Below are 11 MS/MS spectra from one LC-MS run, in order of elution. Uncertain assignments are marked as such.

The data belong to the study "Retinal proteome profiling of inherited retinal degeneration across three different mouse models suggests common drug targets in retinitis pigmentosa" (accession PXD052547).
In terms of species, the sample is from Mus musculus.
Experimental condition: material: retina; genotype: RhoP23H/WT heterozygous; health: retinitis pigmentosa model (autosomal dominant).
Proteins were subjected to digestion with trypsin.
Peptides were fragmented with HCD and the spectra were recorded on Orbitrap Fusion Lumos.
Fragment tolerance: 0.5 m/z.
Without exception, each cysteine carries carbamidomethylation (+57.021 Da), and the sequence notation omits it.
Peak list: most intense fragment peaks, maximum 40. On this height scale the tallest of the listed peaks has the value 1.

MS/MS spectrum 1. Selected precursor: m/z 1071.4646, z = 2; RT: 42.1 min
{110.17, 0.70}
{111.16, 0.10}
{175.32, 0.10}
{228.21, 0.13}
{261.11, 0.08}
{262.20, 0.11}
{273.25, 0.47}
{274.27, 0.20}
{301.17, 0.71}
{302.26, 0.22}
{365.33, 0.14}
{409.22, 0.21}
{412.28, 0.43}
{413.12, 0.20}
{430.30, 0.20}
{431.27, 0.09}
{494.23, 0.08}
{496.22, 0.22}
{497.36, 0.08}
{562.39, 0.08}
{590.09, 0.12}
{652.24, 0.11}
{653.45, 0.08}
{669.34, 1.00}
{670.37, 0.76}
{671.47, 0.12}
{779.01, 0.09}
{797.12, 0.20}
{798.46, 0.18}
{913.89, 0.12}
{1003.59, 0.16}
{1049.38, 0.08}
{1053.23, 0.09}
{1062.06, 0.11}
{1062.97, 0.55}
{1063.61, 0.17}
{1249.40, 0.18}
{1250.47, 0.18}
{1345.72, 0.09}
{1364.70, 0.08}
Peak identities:
* 175.32 = y1+
* 262.20 = y2+
* 273.25 = a2+
* 301.17 = b2+
* 409.22 = y3+
* 412.28 = b3-H2O+
* 430.30 = b3+
* 590.09 = b4+
* 652.24 = y5-NH3+
* 669.34 = y5+
* 1062.06 = parent-H2O++
* 1345.72 = y11-H2O+
Assignment: HYECSTDHSNLQPYFSR picked at isotope +1
Probability correct: 0.40
Competing matches: HYECSTDHSNLQ[+0.9840]PYFSR (confidence 0.30); HYECSTDHSN[+0.9840]LQPYFSR (confidence 0.15)

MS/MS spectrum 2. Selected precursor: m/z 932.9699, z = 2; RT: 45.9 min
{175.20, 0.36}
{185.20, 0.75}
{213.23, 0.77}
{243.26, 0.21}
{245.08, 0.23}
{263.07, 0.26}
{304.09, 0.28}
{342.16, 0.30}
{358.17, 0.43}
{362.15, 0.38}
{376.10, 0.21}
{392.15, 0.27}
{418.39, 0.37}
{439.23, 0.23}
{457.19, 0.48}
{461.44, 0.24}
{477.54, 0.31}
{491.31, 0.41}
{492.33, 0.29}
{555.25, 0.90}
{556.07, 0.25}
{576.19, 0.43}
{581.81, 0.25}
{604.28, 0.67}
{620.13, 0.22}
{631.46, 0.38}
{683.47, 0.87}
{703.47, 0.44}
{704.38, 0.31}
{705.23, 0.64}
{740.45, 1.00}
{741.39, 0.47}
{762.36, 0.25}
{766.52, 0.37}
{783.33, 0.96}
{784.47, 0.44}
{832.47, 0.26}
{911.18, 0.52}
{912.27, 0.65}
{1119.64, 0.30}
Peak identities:
* 175.20 = y1+
* 185.20 = a2+
* 213.23 = b2+
* 304.09 = y2+
* 342.16 = b3+
* 439.23 = b4-H2O+
* 457.19 = b4+
* 555.25 = y4+
* 556.07 = y4+ isotope
* 581.81 = y9++
* 604.28 = b5+
* 631.46 = y10++
* 703.47 = b6+
* 762.36 = y12++
* 783.33 = y6+
* 784.47 = y6+ isotope
* 832.47 = b7+
Assignment: VLEDFVEIHGK[+43.0058]HNER
Probability correct: 0.85
Theoretical neutral mass: 1863.9228 Da; Mass error: +1.3 ppm; Species: Mus musculus

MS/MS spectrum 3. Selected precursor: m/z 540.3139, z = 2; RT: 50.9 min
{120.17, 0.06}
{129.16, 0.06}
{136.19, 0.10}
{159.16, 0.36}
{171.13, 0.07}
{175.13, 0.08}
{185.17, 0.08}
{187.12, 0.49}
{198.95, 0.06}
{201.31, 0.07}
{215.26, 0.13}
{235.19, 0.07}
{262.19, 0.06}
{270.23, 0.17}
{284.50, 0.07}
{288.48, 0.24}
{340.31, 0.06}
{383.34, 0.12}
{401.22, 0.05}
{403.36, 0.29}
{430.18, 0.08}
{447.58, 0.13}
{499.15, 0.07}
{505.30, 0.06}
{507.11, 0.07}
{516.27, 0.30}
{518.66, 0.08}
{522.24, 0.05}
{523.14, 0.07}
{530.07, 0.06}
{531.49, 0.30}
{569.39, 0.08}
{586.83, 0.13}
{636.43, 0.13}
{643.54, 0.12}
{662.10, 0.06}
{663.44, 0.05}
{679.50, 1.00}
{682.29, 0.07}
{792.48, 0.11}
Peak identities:
* 136.19 = imm Y
* 159.16 = a2+
* 175.13 = y1+
* 187.12 = b2+
* 270.23 = b3-H2O+
* 340.31 = y5++
* 383.34 = b4-H2O+
* 401.22 = b4+
* 403.36 = y3+
* 447.58 = y7++
* 516.27 = y4+
* 531.49 = parent-H2O++
* 679.50 = y5+
* 792.48 = y6+
Assignment: SVTIYLGK[+43.0058]R
Probability correct: 0.85
Theoretical neutral mass: 1078.6135 Da; Mass error: -0.2 ppm; Species: Mus musculus

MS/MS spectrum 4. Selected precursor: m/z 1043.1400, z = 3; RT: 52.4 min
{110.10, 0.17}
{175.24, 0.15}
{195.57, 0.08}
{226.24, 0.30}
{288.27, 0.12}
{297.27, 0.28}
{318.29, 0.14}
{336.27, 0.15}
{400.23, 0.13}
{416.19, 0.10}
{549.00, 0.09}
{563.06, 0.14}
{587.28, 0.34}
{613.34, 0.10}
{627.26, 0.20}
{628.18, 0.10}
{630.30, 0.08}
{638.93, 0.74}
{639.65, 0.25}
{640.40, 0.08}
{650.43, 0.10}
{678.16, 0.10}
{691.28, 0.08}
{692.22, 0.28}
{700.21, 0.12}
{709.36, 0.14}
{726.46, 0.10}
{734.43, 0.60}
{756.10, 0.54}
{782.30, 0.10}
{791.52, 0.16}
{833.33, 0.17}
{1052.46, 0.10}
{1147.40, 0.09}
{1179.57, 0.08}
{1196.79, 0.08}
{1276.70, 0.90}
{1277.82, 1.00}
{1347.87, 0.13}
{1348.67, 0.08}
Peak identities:
* 110.10 = imm H
* 175.24 = y1+
* 288.27 = y2+
* 318.29 = b3-H2O+
* 336.27 = b3+
* 587.28 = y5+
* 638.93 = y11++
* 692.22 = b7-H2O+
* 726.46 = b13++
* 734.43 = y6+
* 833.33 = y7+
* 1147.40 = b21++
* 1179.57 = y10+
* 1276.70 = y11+
* 1347.87 = y12+
* 1348.67 = y12+ isotope
Assignment: TPHGTSEEGHCEEEQAAPQAFVFGQNLR picked at isotope +1
Probability correct: 0.90
Theoretical neutral mass: 3125.3897 Da; Species: Mus musculus

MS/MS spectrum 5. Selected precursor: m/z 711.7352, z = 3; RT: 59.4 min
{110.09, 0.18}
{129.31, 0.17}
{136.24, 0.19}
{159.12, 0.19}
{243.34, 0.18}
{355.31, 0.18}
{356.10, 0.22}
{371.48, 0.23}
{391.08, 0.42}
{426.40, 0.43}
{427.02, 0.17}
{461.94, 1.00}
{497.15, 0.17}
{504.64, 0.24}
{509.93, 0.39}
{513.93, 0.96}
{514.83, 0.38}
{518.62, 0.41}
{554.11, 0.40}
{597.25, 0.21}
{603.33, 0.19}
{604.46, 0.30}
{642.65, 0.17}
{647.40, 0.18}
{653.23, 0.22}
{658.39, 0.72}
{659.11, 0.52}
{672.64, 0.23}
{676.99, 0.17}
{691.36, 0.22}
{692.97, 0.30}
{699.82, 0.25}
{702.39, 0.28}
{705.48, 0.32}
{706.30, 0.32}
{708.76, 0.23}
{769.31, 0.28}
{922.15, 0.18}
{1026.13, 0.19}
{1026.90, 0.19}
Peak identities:
* 355.31 = b7++
* 371.48 = y3+
* 391.08 = b8++
* 426.40 = b9++
* 461.94 = b10++
* 497.15 = b5+
* 513.93 = y9++
* 518.62 = b11++
* 554.11 = b12++
* 676.99 = y13++
* 691.36 = b7-H2O+
* 705.48 = parent-H2O+++
* 769.31 = y15++
Assignment: VRPGSVLAAALAPQEATEPVR picked at isotope +1
Probability correct: 0.85
Theoretical neutral mass: 2131.1750 Da; Species: Mus musculus

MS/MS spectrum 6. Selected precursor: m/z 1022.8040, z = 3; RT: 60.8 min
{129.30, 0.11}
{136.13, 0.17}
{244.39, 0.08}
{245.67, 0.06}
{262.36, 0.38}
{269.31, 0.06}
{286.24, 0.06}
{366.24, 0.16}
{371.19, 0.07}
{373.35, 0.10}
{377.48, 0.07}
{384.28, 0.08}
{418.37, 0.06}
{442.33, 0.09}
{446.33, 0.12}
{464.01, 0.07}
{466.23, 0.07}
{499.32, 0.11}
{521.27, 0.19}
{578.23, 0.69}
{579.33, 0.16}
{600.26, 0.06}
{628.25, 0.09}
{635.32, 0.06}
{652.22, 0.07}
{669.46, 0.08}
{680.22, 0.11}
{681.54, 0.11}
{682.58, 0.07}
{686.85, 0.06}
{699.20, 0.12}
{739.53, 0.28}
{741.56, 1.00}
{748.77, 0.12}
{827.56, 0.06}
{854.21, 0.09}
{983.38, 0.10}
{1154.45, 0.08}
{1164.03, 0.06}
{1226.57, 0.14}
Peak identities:
* 136.13 = imm Y
* 262.36 = y2+
* 366.24 = b4-H2O+
* 371.19 = y7++
* 384.28 = b4+
* 446.33 = y4-H2O+
* 464.01 = y4+
* 499.32 = b5+
* 521.27 = y5+
* 578.23 = y6+
* 579.33 = y6+ isotope
* 600.26 = a6+
* 628.25 = b6+
* 669.46 = b14-H2O++
* 681.54 = b7-H2O+
* 699.20 = b7+
* 741.56 = y7+
* 748.77 = b16-H2O++ or b16-NH3++
* 827.56 = b8+
* 854.21 = y8+
* 983.38 = y9+ or b10+
* 1226.57 = y11+
Assignment: KAALDEAQGVGLDSTGYYDQEIYGGSDSR picked at isotope +1
Probability correct: 0.80
Competing matches: KAALDEAQ[+0.9840]GVGLDSTGYYDQEIYGGSDSR (confidence 0.10)
Species: Mus musculus

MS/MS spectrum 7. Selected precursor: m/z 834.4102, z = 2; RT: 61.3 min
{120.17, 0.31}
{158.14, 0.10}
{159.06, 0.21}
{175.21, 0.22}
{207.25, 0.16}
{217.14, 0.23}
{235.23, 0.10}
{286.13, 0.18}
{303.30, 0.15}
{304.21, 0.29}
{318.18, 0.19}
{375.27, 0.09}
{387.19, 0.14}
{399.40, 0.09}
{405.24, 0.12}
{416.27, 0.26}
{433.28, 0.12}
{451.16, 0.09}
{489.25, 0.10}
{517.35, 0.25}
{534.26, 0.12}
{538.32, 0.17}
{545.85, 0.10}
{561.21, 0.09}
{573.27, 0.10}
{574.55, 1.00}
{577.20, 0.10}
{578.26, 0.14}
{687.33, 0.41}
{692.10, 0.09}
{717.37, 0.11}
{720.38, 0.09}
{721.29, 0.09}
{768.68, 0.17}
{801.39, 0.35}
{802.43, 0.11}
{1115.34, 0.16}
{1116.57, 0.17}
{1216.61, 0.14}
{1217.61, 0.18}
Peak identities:
* 158.14 = y1-NH3+
* 159.06 = imm W
* 175.21 = y1+
* 207.25 = a2+
* 217.14 = b2-H2O+
* 235.23 = b2+
* 286.13 = y2-NH3+
* 303.30 = y2+
* 304.21 = b3-H2O+
* 416.27 = y3+
* 433.28 = b4-H2O+
* 451.16 = b4+
* 517.35 = y4+
* 534.26 = b5-H2O+
* 574.55 = y5+
* 687.33 = y6+
* 717.37 = y12++
* 720.38 = b6-H2O+
* 801.39 = y7+
* 802.43 = y7+ isotope
* 1116.57 = y9+
* 1217.61 = y10+
Assignment: FSSETWQ[+0.9840]NLGTLQR
Probability correct: 0.55
Competing matches: FSSETWQN[+0.9840]LGTLQR (confidence 0.35); FSSETWQNLGTLQR picked at isotope +1 (confidence 0.05)
Species: Mus musculus

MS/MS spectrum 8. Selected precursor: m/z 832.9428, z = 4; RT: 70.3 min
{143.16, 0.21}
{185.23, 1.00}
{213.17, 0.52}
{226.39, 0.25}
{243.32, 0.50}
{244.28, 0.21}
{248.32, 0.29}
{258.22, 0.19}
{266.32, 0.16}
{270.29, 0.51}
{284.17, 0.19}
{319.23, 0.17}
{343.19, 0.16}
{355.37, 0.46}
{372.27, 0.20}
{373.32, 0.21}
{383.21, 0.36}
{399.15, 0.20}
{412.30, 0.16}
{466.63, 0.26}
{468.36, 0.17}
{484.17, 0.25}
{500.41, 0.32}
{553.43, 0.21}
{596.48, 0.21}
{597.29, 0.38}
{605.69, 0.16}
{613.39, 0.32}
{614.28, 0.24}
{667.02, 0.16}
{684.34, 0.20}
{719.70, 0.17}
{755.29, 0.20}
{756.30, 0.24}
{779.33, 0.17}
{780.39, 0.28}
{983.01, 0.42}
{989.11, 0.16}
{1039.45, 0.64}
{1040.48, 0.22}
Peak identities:
* 185.23 = a2+
* 213.17 = b2+
* 258.22 = y2-NH3+
* 270.29 = b3+
* 383.21 = b4+
* 412.30 = y3+
* 468.36 = a5+
* 755.29 = y13++
* 780.39 = y7-H2O+
* 1039.45 = y27+++
Assignment: LVGILDILDEENRLPQPSDQHFTSVVHQK picked at isotope +1
Probability correct: 0.60

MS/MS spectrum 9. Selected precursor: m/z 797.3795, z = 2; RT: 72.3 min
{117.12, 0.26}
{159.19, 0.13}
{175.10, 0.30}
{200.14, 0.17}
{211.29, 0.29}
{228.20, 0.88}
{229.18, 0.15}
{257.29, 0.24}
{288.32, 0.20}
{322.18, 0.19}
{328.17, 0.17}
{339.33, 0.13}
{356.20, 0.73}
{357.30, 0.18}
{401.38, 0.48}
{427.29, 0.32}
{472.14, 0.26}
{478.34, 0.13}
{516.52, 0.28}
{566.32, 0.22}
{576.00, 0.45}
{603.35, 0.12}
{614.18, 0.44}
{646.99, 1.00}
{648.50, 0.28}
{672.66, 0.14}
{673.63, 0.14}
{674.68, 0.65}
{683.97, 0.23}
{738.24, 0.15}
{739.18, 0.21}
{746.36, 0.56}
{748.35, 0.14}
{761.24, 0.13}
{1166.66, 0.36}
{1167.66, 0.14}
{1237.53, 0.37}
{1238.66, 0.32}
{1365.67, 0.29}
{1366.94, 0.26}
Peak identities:
* 175.10 = y1+
* 200.14 = a2+
* 211.29 = b2-NH3+
* 228.20 = b2+
* 288.32 = y2+
* 328.17 = a3+
* 339.33 = b3-NH3+
* 356.20 = b3+
* 357.30 = b3+ isotope
* 401.38 = y3+
* 427.29 = b4+
* 516.52 = y4+
* 746.36 = y6+
* 1166.66 = y9+
* 1167.66 = y9+ isotope
* 1237.53 = y10+
* 1238.66 = y10+ isotope
* 1365.67 = y11+
Assignment: VQQACEMVMDILR picked at isotope +1
Probability correct: 0.85
Theoretical neutral mass: 1591.7521 Da; Species: Mus musculus

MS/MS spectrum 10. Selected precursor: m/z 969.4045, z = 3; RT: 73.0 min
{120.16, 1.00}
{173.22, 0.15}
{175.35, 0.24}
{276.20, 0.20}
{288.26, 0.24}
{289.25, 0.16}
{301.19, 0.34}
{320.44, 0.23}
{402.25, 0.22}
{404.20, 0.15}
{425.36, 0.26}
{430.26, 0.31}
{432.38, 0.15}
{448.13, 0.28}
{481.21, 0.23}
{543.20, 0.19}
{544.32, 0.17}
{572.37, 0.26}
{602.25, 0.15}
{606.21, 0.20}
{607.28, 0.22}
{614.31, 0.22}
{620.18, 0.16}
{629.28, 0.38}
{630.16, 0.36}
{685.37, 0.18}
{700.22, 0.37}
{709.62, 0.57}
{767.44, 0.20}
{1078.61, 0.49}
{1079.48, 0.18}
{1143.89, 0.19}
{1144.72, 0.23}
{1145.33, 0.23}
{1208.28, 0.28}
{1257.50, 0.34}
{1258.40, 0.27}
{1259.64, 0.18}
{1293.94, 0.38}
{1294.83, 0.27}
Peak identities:
* 120.16 = imm F
* 173.22 = b2+
* 175.35 = y1+
* 288.26 = y2+
* 320.44 = b3+
* 425.36 = y3+
* 572.37 = y4+
* 602.25 = b6-H2O+
* 620.18 = b6+
* 629.28 = y10++
* 700.22 = y5+
* 709.62 = y11++
* 1078.61 = y17++
* 1143.89 = y18++
* 1208.28 = y19++
* 1257.50 = y10+
* 1258.40 = y10+ isotope
* 1293.94 = y21++
Assignment: GDFN[+0.9840]GQMYETTEDCPSIMEQFHLR
Probability correct: 0.80
Competing matches: GDFNGQ[+0.9840]MYETTEDCPSIMEQFHLR (confidence 0.15)
Species: Mus musculus

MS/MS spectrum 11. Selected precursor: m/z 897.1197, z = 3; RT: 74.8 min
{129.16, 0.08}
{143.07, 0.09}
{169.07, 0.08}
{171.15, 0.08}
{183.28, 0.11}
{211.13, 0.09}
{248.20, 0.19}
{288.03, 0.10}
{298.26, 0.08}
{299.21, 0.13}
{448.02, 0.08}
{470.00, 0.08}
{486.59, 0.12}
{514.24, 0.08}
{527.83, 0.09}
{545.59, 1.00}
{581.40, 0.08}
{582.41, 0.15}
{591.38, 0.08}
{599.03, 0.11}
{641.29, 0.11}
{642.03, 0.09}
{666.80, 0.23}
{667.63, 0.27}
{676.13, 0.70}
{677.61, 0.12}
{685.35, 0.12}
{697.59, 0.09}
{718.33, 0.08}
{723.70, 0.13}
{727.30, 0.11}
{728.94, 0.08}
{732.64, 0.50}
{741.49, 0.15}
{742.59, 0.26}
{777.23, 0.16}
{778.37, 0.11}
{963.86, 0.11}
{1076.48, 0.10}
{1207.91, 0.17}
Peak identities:
* 129.16 = y1-H2O+
* 143.07 = a2+
* 171.15 = b2+
* 248.20 = y2+
* 299.21 = b3+
* 545.59 = y5+
* 641.29 = b12++
* 676.13 = y6+ or b13-H2O++
* 732.64 = b14-H2O++
* 741.49 = b14++
* 777.23 = y7+
* 963.86 = y18++
* 1076.48 = y10+
Assignment: GLQVVEHACSVTSLMLGETMPSITK picked at isotope +1
Probability correct: 0.90
Theoretical neutral mass: 2687.3332 Da; Species: Mus musculus